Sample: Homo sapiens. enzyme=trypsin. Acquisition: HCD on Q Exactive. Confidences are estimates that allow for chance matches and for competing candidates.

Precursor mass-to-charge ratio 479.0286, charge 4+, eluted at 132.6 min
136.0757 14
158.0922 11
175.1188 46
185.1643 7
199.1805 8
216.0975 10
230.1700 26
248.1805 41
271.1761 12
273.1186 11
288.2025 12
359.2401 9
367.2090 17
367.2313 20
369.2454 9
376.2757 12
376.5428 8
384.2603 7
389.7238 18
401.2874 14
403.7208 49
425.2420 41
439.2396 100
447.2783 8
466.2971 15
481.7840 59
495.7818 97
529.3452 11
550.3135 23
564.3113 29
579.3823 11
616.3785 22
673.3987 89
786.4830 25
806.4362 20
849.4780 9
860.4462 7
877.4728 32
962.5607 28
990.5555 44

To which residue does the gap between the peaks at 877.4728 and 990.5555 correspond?
For a gap of 113.0827, the match is leucine or isoleucine (L/I), with residue mass 113.0841.

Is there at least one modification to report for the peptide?
Yes; a TMT 6/10/11-plex tag on the N-terminus.

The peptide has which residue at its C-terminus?
Arginine, R.

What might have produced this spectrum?
(tmt)-RYQEALHLGSQLLR, 99%

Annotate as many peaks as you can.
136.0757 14 Imm-Y
158.0922 11 y1-NH3
175.1188 46 y1
185.1643 7 n/a
199.1805 8 n/a
216.0975 10 int SQ
230.1700 26 tag ion
248.1805 41 n/a
271.1761 12 y2-NH3
273.1186 11 int GSQ
288.2025 12 y2
359.2401 9 n/a
367.2090 17 n/a
367.2313 20 n/a
369.2454 9 n/a
376.2757 12 n/a
376.5428 8 b7 3+
384.2603 7 y3-NH3
389.7238 18 n/a
401.2874 14 y3
403.7208 49 b4 2+
425.2420 41 n/a
439.2396 100 b5 2+
447.2783 8 n/a
466.2971 15 n/a
481.7840 59 n/a
495.7818 97 b6 2+
529.3452 11 y4
550.3135 23 n/a
564.3113 29 b7 2+
579.3823 11 n/a
616.3785 22 y5
673.3987 89 y6
786.4830 25 y7
806.4362 20 b4
849.4780 9 a5
860.4462 7 b5-NH3
877.4728 32 b5
962.5607 28 a6
990.5555 44 b6

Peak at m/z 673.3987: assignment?
m/z 673.3987 is due to y6, that is, the last 6 residues (GSQLLR), charge 1+.

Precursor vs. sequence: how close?
The calculated m/z is 479.0284, so the error is +0.4 ppm.